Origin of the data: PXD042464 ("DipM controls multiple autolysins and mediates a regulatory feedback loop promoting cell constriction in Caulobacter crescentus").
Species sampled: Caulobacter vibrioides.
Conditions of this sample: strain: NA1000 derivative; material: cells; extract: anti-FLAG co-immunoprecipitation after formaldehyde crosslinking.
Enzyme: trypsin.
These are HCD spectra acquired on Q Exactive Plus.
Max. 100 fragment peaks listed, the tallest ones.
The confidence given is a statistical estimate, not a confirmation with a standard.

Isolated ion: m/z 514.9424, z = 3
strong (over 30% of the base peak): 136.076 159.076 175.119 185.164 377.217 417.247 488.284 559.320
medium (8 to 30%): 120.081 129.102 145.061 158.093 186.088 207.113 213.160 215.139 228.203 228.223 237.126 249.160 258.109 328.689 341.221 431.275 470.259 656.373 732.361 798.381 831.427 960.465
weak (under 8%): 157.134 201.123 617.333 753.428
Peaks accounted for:
y1 +R	175.119
y3 +LE	417.247
y4 +A	488.284
y5 +A	559.320
y8 +SGQ	831.427
y9 +E	960.465
b2 +IV	213.160
b3 +Q	341.221
b4 +E	470.259
y1-NH3	158.093
a2	185.164
What it could be:
  IVQELESGQAALER 0.99
PTMs: none
Precursor error: +0.3 ppm
Intensity explained: 39%
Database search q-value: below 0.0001
Protein: Exodeoxyribonuclease 7 small subunit (xseB, B8GXC6)